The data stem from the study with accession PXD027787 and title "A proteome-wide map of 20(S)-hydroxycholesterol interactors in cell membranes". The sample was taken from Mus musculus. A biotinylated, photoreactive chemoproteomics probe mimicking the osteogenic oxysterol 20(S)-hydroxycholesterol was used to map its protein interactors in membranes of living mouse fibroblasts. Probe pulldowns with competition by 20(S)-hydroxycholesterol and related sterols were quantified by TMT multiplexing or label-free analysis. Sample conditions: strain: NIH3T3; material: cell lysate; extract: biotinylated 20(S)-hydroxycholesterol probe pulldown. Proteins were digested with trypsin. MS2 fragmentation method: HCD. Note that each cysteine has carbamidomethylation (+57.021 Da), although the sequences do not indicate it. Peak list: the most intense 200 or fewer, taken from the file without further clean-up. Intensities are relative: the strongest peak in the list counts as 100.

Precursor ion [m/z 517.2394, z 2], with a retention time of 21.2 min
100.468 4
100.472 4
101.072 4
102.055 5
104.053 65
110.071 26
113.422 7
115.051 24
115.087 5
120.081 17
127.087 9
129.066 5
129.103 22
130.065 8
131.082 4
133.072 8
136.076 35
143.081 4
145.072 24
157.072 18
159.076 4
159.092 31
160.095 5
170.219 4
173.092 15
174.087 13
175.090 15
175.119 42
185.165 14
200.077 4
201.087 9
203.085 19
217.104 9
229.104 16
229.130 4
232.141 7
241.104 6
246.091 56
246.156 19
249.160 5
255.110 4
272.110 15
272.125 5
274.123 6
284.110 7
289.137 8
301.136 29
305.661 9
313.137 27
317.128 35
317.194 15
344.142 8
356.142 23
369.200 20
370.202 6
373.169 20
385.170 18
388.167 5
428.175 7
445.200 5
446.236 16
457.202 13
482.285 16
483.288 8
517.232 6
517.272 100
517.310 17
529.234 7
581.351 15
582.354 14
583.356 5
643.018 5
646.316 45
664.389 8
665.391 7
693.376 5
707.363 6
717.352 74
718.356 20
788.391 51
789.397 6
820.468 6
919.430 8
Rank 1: (+43.01)-AMAAEAEAAR
Match probability: 90%
Mass error: -1.5 ppm | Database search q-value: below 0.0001 | From protein: Stomatin (Stom, P54116) | Location: 206-215 | Taxon: Mus musculus
Fragment matches: y1 (175.119) | y2 (246.156) | y3 (317.194) | y4 (446.236) | y6 (646.316) | y7 (717.352) | y8 (788.391) | y9 (919.430) | b1 (115.051) | b2 (246.091) | b3 (317.128) | b4 (388.167) | y2-NH3 (229.130) | int(AA-CO) (115.087) | int(AA) (143.081) | int(AE-CO) (173.092) | int(MA-CO) (175.090) | int(AE) (201.087) | int(MA) (203.085) | int(AAE) (272.125) | int(MAA) (274.123) | imm E (102.055) | imm M (104.053) | y7 isotope (718.356) | y8 isotope (789.397)